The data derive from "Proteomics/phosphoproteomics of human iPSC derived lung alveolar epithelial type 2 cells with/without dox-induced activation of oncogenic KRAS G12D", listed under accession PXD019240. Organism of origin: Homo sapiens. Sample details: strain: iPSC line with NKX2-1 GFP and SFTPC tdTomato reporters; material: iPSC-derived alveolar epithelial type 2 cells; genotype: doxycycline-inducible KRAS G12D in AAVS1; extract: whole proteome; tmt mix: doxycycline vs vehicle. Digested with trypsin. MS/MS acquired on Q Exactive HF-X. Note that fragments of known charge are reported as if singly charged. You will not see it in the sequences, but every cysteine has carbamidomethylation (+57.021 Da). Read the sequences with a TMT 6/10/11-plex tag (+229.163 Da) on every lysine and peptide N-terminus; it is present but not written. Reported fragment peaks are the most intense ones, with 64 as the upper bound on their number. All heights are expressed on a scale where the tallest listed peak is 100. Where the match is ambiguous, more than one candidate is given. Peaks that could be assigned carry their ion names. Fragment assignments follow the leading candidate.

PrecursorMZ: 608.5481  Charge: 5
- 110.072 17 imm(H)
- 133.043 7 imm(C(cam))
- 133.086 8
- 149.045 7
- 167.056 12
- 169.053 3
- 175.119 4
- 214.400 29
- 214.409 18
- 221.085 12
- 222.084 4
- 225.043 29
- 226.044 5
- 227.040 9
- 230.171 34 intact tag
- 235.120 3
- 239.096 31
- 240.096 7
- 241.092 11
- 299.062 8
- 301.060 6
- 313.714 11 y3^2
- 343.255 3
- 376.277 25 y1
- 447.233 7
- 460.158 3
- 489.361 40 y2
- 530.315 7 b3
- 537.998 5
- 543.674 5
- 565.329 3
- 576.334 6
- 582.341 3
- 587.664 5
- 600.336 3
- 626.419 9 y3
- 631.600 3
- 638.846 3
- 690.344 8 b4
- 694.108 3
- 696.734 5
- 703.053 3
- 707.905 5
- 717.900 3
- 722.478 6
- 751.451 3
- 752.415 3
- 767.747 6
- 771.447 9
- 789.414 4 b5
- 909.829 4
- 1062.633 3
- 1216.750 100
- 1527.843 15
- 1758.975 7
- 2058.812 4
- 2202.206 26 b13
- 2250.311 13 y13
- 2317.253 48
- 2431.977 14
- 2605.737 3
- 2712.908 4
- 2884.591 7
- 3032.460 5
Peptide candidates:
- ATQCVPKEEIKDDNPHLK: fairly confident, 90%
Elemental formula: C122[13C]16H228N30[15N]4O39S; Calculated mass: 3037.7042 Da; Error: -0.0 ppm; Explained intensity: 28%; Bond coverage: 7 of 17; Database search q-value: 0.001; Taxon: Homo sapiens; Measured neutral mass: 3037.704 Da